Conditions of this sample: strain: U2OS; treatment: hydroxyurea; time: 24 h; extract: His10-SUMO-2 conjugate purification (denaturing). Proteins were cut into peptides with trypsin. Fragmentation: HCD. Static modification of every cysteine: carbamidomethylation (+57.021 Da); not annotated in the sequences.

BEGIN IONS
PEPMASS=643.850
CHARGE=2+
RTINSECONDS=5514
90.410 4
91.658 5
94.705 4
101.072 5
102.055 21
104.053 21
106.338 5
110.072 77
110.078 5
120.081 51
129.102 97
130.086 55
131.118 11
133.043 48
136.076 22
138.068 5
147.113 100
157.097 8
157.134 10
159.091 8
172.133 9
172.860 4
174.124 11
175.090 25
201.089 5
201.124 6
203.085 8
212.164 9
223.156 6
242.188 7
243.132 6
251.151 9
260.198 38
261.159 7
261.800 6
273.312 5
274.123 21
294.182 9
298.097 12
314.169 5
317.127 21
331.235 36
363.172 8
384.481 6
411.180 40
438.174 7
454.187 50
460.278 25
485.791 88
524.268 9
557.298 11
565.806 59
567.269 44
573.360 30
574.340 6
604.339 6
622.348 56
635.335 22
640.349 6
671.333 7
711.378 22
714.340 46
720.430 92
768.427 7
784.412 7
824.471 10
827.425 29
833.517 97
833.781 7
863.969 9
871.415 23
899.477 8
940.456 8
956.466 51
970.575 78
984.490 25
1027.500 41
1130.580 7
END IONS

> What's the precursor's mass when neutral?
Multiplying (m/z − 1.00728) by 2 gives a neutral mass of 1285.685 Da.

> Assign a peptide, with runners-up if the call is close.
- [+43.0058]-LCHLFLEALK (confidence 99%)

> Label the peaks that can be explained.
147.113  y1
260.198  y2
331.235  y3
460.278  y4
573.360  y5
720.430  y6
833.517  y7
970.575  y8
485.791  y8²⁺
565.806  y9²⁺
157.097  b1
317.127  b2
454.187  b3
567.269  b4
714.340  b5
827.425  b6
956.466  b7
1027.500  b8
130.086  y1-NH3
242.188  y2-H2O
557.298  y9-NH3²⁺
129.102  a1
635.335  prec-NH3²⁺
201.089  internal EA
223.156  internal HL-CO
243.132  internal LE
251.151  internal HL
261.159  internal LF
298.097  internal CH
314.169  internal LEA
411.180  internal CHL
102.055  E immonium
110.072  H immonium
120.081  F immonium
133.043  C(cam) immonium

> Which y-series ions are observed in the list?
y1, y2, y3, y4, y5, y6, y7, y8 and y9.